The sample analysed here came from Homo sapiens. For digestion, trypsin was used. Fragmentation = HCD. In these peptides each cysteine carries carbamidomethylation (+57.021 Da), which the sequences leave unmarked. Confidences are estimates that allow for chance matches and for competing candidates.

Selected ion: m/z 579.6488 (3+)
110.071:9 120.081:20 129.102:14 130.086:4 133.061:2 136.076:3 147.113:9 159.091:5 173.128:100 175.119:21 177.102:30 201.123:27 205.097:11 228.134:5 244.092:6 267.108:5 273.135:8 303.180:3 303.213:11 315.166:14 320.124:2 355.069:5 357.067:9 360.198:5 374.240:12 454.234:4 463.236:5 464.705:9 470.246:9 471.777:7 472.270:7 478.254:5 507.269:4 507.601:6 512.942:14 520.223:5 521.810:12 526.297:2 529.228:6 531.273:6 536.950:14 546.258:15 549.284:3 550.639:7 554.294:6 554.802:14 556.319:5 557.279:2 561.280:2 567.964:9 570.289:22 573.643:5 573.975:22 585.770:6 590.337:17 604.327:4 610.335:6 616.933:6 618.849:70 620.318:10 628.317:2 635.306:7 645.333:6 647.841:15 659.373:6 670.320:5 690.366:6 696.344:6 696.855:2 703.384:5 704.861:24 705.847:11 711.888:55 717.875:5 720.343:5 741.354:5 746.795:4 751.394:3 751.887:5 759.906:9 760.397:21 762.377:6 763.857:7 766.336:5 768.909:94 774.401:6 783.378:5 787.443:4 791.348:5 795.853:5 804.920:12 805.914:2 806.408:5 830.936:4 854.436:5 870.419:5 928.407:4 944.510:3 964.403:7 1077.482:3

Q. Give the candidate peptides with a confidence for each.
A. SLNWGHRVQLQDRK (99%)

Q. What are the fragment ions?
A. H immonium = 110.071, y(1)-H2O = 129.102, y(1)-NH3 = 130.086, y(1) = 147.113, W immonium = 159.091, a(2) = 173.128, b(2) = 201.123, int(LN) = 228.134, int(QD) = 244.092, y(2) = 303.213, b(3) = 315.166, y(12)+++ = 512.942, y(8)++ = 521.810, y(13)+++ = 550.639, precursor-H2O+++ = 573.643, precursor-NH3+++ = 573.975, y(9)++ = 590.337, y(10)-NH3++ = 610.335, y(10)++ = 618.849, y(11)++ = 711.888, y(12)-H2O++ = 759.906, y(12)-NH3++ = 760.397, y(12)++ = 768.909, y(6) = 787.443